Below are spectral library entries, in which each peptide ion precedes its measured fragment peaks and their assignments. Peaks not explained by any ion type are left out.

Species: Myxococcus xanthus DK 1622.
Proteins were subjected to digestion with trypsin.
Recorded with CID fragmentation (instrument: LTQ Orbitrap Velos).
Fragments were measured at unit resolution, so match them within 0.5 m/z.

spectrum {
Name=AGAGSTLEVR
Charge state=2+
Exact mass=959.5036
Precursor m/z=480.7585
Mass, INTENSITY, Ion
175.23, 969, y1
200.04, 1087, b3
229.16, 1439, a4
274.12, 2357, y2
326.22, 1458, b5-18
344.09, 1575, b5
403.20, 3857, y3
416.72, 1818, y8^2
427.28, 1499, b6-18
445.31, 2244, y9^2 or b6
471.94, 10000, prec-18^2
516.36, 3474, y4
517.51, 1109, y4 13C
540.34, 867, b7-18
558.28, 1191, b7
617.36, 4656, y5
618.40, 1517, y5 13C
669.39, 986, b8-18
687.29, 1020, b8
704.41, 3484, y6
705.59, 963, y6 13C
761.44, 5073, y7
762.63, 1532, y7 13C
786.42, 1064, b9
832.44, 948, y8
}
Probability correct: 99%